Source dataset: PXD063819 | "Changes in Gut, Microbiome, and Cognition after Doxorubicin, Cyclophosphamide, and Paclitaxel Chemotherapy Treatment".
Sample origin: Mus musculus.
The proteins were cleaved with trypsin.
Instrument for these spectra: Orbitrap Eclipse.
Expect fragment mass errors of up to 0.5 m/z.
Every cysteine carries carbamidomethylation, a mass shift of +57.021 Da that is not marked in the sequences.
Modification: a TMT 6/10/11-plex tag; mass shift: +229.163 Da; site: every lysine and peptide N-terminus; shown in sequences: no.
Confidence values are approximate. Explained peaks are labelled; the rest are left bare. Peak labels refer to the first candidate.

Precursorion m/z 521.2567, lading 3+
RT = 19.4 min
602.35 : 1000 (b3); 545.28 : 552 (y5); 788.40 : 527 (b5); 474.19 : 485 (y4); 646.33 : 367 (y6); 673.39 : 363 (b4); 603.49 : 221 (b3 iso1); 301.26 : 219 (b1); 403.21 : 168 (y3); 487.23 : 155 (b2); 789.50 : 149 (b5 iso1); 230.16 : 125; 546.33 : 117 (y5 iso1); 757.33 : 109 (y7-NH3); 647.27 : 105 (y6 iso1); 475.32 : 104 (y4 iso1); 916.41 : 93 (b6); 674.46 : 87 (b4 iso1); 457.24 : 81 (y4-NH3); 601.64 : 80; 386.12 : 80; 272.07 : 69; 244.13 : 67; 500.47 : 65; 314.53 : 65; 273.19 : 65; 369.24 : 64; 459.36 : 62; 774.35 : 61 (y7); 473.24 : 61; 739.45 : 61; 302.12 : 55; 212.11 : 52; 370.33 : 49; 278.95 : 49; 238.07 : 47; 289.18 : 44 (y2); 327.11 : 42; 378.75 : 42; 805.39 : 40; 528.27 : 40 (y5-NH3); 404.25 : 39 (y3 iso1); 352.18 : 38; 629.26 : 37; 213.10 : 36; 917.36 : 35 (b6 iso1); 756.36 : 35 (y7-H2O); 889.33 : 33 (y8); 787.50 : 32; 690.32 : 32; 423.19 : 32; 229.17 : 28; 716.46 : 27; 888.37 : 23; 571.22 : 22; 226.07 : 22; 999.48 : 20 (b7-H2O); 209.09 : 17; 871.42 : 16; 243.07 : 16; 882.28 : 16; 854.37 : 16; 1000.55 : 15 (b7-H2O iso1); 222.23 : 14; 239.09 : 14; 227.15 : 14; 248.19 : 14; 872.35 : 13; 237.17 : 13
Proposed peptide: AWDADQTAANNR 99%
PTMs: only the fixed ones | Calculated mass: 1560.7484 Da | Precursor mass error: -0.1 ppm | Backbone bonds with an ion: 10 of 11 | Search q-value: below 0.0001 | Protein: Cadherin-related family member 2 (Cdhr2, E9Q7P9) | Organism: Mus musculus | Order taken from the database: N11-R12